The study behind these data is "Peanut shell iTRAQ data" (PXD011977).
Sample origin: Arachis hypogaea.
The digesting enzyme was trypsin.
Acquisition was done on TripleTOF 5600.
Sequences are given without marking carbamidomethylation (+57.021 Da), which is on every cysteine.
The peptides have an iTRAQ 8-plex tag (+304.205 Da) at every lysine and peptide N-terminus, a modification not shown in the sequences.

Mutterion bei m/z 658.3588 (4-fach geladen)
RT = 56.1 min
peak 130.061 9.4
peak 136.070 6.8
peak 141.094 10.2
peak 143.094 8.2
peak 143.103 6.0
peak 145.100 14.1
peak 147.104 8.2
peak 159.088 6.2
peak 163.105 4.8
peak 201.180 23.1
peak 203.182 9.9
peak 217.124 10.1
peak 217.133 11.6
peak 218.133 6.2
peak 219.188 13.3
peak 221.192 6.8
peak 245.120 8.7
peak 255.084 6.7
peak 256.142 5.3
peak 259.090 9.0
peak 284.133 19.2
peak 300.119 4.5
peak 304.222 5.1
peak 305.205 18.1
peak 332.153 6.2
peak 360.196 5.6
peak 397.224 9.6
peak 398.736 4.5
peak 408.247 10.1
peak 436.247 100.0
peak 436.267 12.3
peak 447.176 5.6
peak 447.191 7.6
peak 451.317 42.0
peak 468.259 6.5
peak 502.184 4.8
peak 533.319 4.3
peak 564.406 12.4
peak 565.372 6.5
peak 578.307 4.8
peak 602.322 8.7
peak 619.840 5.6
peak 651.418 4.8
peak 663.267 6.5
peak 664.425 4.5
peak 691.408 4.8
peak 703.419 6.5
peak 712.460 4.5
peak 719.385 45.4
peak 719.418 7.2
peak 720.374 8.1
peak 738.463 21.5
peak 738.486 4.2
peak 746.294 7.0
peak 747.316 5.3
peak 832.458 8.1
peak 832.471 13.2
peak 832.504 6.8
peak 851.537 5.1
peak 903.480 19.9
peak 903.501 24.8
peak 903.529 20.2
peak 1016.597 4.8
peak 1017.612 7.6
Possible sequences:
  MPWLAIPFSDSETISSLK | 0.98
Elemental formula: C107[13C]14H192N26[15N]2O34S | Explained intensity: 39% | Residues whose order the peaks leave open: P2-W3, P7-T13
Peaks accounted for: 397.224 [int. PWL]; 436.247 [b1]; 451.317 [y1]; 468.259 [int. PWLA]; 564.406 [y2]; 719.385 [b3]; 738.463 [y4]; 832.471 [b4]; 851.537 [y5]; 903.501 [b5]; 1016.597 [b6]